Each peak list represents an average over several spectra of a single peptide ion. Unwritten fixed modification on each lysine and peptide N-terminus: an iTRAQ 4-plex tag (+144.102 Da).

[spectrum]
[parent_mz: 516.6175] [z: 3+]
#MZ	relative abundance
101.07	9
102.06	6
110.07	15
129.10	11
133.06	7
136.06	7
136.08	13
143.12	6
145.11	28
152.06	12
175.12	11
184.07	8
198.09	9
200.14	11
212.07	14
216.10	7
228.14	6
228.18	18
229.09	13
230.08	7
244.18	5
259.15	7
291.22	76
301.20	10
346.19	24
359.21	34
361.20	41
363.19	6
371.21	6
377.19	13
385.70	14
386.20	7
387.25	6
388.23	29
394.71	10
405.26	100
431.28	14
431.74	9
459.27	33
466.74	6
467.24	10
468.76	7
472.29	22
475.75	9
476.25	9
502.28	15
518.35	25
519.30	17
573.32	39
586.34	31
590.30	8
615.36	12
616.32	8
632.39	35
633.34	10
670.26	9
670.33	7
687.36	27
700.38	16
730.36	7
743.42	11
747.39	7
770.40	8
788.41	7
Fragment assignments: [(101.07, "imm. Q"), (145.11, "tag ion"), (198.09, "int(NT-H2O)"), (200.14, "int(NL-CO)"), (216.10, "int(NT)"), (228.14, "int(NL)"), (229.09, "int(NN)"), (291.22, "y1"), (346.19, "b2"), (387.25, "y2-H2O"), (388.23, "y2-NH3"), (405.26, "y2"), (431.28, "a3"), (459.27, "b3"), (518.35, "y3"), (573.32, "b4"), (615.36, "y4-NH3"), (632.39, "y4"), (670.33, "b5-NH3"), (687.36, "b5"), (743.42, "y5-NH3"), (770.40, "b6-H2O"), (788.41, "b6")]
Assignment: SNLNNTQNINK
Conf.: 99%
Theoretical neutral mass: 1546.8307 Da
Explained intensity: 52%

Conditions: The specimen is from Plasmodium falciparum. Precursor fragmentation: HCD.